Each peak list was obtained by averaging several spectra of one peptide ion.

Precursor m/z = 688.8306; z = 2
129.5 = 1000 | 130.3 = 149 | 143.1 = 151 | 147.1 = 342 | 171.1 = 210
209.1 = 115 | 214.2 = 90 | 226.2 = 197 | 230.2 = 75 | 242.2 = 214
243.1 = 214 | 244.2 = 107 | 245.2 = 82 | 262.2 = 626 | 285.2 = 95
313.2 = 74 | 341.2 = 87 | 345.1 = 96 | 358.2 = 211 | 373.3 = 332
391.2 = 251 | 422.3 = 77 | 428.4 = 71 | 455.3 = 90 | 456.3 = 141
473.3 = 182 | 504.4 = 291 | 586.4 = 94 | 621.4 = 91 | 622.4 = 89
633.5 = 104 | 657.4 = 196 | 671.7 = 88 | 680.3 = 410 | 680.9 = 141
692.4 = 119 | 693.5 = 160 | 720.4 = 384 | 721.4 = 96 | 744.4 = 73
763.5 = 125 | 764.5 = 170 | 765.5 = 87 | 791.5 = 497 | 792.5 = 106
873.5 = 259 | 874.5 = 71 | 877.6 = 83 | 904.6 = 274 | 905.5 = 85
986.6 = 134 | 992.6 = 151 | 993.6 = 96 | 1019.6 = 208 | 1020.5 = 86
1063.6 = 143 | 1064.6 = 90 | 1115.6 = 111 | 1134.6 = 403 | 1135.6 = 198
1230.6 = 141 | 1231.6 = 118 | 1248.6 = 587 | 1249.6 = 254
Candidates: {"KNDDLASEIEDK": "99%"}
Bonds covered: 11 of 11; Stretches of unproven order: none
Peaks accounted for:
ion	m/z
y1 +K	147.1
y2 +D	262.2
y3 +E	391.2
y4 +I	504.4
y5 +E	633.5
y6 +S	720.4
y7 +A	791.5
y8 +L	904.6
y9 +D	1019.6
y10 +D	1134.6
y11 +N	1248.6
b3 +KND	358.2
b4 +D	473.3
b5 +L	586.4
b6 +A	657.4
b7 +S	744.4
b8 +E	873.5
b9 +I	986.6
b10 +E	1115.6
b11 +D	1230.6
b2-NH3	226.2
b3-NH3	341.2
b4-H2O	455.3
b4-NH3	456.3
b8-H2O++	428.4
parent-H2O++	680.3
y6 isotope	721.4
y7 isotope	792.5
b8 isotope	874.5
y8 isotope	905.5
y9 isotope	1020.5
y10 isotope	1135.6
y11 isotope	1249.6

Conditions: The sample was sourced from Zea mays. Fragmentation | HCD. Fragment m/z values are accurate only to about 0.5.